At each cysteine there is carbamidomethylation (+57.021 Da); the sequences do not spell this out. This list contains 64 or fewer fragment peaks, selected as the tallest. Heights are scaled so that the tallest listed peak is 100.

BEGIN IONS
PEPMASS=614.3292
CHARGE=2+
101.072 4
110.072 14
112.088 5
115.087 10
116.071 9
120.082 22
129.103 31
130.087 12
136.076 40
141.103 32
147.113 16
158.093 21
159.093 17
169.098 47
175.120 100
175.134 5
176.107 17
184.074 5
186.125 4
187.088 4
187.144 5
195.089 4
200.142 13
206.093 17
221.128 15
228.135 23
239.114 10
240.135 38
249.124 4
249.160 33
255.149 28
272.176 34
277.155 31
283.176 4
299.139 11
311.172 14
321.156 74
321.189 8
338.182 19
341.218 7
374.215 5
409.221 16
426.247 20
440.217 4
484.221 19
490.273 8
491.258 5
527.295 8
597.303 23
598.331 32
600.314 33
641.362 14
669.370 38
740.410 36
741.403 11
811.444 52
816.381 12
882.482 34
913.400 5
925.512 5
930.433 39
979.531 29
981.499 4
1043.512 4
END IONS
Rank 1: FTPAAAAATPGPR
Confidence: 99%
Formula: C55H86N16O16
Calculated monoisotopic mass: 1226.6408 Da
Precursor mass error: +2.5 ppm
Intensity explained: 44%
Cleavages seen: 10 of 12
Source protein: Arylesterase/monooxygenase (NCU09409, Q7S283)
Measured neutral mass: 1226.644 Da
Order not fixed by the main ion series: F1-T2, P10-G11
Explained peaks: imm R-NH3 at 112.088, imm F at 120.082, y1-NH3 at 158.093, y1 at 175.120, a2 at 221.128, int. PAA at 240.135, b2 at 249.124, y2-NH3 at 255.149, y2 at 272.176, int. PAAA at 311.172, y4-NH3 at 409.221, y4 at 426.247, y11^2+ at 490.273, y5 at 527.295, y6 at 598.331, y7 at 669.370, y8 at 740.410, y9 at 811.444, y10 at 882.482, y11 at 979.531

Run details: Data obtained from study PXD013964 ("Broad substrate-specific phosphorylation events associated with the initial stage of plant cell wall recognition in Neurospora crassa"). Source organism: Neurospora crassa. Recorded for this sample: strain: FGSC 2489; genotype: wild type; medium: Vogel's salts, pre-grown on 2% sucrose; treatment: D-xylose; dose: 2 mM; time: 2 minute. The proteins had been digested by trypsin. The experiment used Q Exactive as its mass spectrometer.